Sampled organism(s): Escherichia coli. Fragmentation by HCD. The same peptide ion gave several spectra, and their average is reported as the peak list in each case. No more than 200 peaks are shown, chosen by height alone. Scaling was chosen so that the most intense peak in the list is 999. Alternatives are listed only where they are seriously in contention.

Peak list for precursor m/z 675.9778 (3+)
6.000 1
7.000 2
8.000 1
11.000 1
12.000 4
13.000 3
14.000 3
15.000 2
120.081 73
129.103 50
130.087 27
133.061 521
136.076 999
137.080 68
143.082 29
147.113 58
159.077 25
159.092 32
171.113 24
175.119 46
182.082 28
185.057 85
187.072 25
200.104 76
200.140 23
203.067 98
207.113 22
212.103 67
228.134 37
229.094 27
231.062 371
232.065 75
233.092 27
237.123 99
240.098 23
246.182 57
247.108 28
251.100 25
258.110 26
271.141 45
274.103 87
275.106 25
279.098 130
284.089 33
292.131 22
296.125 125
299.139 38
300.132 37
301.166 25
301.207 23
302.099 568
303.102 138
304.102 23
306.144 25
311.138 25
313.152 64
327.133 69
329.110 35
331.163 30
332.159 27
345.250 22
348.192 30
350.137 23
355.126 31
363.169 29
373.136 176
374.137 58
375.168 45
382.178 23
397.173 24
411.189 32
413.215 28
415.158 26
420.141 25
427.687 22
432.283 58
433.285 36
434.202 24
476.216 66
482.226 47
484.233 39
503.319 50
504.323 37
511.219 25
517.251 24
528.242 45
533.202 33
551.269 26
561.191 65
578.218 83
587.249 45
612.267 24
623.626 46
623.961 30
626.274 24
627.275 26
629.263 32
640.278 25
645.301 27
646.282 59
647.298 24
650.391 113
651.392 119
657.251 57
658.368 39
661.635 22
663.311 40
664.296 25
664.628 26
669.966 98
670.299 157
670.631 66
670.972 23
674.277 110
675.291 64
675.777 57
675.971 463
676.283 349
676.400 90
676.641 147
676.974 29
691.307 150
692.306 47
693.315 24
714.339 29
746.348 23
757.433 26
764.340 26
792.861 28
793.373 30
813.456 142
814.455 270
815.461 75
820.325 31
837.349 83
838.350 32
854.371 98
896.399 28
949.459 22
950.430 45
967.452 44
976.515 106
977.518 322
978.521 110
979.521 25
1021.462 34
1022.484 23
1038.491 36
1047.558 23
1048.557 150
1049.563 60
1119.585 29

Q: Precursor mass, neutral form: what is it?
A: Applying (m/z − 1.00728) × 3 yields 2024.912 Da.

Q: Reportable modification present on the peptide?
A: None.

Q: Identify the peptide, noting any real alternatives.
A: {"YDANNIYLAAQYTQTYN": "99%"}

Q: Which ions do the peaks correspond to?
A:
immonium Y: 136.076
y1: 133.061
parent^3: 675.971
parent-NH3^3: 670.299
b6: 691.307
b2: 279.098
y2: 296.125
b6-NH3: 674.277
b7: 854.371
b7-NH3: 837.349
b5: 578.218
immonium Y 13C: 137.080
parent-NH3^3 13C: 670.631
b5-NH3: 561.191
int. TQT-H2O: 313.152
b6-NH3 13C: 675.291
b6 13C: 692.306
int. AAQ: 271.141
b8-NH3: 950.430
b8: 967.452
a6: 663.311
int. ANN: 300.132
b9: 1038.491
b9-NH3: 1021.462
b7-NH3 13C: 838.350
int. YLA: 348.192
int. TQT: 331.163
int. AQY: 363.169
int. ANNI: 413.215
int. DANN: 415.158
a2: 251.100
int. AAQY: 434.202
y3: 397.173
b6 13C2: 693.315
y5: 626.274
b3: 350.137
parent-NH3^3 13C2: 670.972